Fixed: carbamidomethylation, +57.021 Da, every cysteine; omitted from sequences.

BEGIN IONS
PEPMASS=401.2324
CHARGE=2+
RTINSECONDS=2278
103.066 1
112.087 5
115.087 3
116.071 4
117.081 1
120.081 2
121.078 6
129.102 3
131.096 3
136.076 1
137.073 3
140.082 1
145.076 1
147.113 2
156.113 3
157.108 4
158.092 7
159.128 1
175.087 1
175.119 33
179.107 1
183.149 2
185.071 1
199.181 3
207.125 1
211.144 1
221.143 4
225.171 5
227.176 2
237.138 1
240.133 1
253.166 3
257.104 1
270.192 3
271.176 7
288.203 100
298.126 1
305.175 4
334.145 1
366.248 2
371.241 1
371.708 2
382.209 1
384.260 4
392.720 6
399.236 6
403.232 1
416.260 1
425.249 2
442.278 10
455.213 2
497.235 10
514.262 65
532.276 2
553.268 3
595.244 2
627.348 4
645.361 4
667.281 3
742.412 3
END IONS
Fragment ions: 175.119 y1 | 288.203 y2 | 403.232 y3 | 399.236 b4 | 514.262 b5 | 627.348 b6 | 157.108 y1-H2O | 158.092 y1-NH3 | 270.192 y2-H2O | 271.176 y2-NH3 | 240.133 b2-NH3 | 382.209 b4-NH3 | 497.235 b5-NH3 | 305.175 b6-H2O^2 | 371.241 a4 | 392.720 p-NH3^2 | 112.087 imm. R-NH3
Candidate: KQAADLR - medium
Precursor neutral mass: 800.450 Da

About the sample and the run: This sample is of Physcomitrium patens origin. The study asks how loss of the plastid/mitochondrial glutathione reductase GR1 affects the moss proteome and redox balance. Wild-type background (redox sensor line) and gr1 knockout protonema were metabolically labelled with 15N and mixed, under low light or after 1 h of high light, with one label swap per light condition. The sample: material: protonema; treatment: high light; time: 1 h; mixed genotypes: wild type background (plastid roGFP2 sensor line) and gr1 knockout. The sample was digested using trypsin. MS2 spectra: HCD, acquired on Q Exactive.